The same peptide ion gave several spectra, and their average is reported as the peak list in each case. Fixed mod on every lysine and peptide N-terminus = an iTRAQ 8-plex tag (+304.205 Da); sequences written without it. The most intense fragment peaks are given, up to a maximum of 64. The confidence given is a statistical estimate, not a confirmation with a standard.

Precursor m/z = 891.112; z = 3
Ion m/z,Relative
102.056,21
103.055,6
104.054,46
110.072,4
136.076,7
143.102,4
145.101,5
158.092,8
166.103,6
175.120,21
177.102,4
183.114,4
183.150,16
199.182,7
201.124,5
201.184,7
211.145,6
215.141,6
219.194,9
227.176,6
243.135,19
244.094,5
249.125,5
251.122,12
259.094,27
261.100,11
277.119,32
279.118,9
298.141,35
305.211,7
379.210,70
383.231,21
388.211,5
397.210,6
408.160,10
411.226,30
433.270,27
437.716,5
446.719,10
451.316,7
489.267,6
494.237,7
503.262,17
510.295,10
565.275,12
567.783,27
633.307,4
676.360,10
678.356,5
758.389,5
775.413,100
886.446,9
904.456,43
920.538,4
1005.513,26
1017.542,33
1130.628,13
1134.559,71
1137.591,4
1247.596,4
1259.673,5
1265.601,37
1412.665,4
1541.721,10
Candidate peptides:
1. QDQTDIEMFELLEPIADGFR [firm]
Modified residues: only the fixed ones | Elemental formula: C111[13C]7H183N28[15N]O39S | Explained intensity: 75% | Organism: Escherichia coli | Residues the ladder does not order: D2-Q3, T4-I6, G18-F19
Peak identities:
  102.056 immonium E
  104.054 immonium M
  158.092 y1-NH3
  175.120 y1
  183.150 int PI-CO
  199.182 int LL-CO
  211.145 int PI
  215.141 int IE-CO
  227.176 int LL
  243.135 int IE
  244.094 int DQ
  249.125 int FE-CO
  251.122 int MF-CO
  277.119 int FE
  279.118 int MF
  305.211 cleaved tag
  379.210 y3
  388.211 y7 2+
  397.210 int PIAD
  408.160 int EMF
  411.226 int EPIA
  433.270 b1
  494.237 y4
  565.275 y5
  676.360 b3
  678.356 y6
  758.389 y7-NH3
  775.413 y7
  886.446 y8-H2O
  904.456 y8
  1005.513 b6
  1017.542 y9
  1130.628 y10
  1134.559 b7
  1247.596 b8-H2O
  1259.673 y11
  1265.601 b8
  1412.665 b9
  1541.721 b10

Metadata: Organism(s): Escherichia coli. Fragmentation was done with HCD.